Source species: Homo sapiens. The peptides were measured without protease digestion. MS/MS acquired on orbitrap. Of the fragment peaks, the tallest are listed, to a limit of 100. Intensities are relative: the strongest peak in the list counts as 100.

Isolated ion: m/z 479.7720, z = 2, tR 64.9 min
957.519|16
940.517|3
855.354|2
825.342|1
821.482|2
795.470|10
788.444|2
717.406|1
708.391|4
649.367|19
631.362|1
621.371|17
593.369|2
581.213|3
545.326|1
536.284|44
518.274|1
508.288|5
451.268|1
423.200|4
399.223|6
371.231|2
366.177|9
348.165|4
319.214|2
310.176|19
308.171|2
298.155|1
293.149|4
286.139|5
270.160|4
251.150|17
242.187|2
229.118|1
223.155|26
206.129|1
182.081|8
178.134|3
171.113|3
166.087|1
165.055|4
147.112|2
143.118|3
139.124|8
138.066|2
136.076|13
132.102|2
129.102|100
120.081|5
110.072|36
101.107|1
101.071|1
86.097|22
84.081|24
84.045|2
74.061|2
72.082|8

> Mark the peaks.
182.081 -> y1 +Y; 310.176 -> y2 +K; 593.369 -> y5 +LGI; 708.391 -> y6 +D; 821.482 -> y7 +I; 251.150 -> b2 +HI; 366.177 -> b3 +D; 536.284 -> b5 +LG; 649.367 -> b6 +I; 293.149 -> y2-NH3; 348.165 -> b3-H2O; 518.274 -> b5-H2O; 631.362 -> b6-H2O; 223.155 -> a2; 508.288 -> a5; 621.371 -> a6; 143.118 -> int(LG-CO); 171.113 -> int(LG); 229.118 -> int(ID); 242.187 -> int(IK); 286.139 -> int(DLG); 399.223 -> int(IDLG); 84.081 -> Imm-K-NH3; 86.097 -> Imm-L/I; 101.107 -> Imm-K; 110.072 -> Imm-H; 136.076 -> Imm-Y

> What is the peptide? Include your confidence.
- HIDLGIKY | 99%

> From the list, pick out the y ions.
y1, y2, y5, y6 and y7.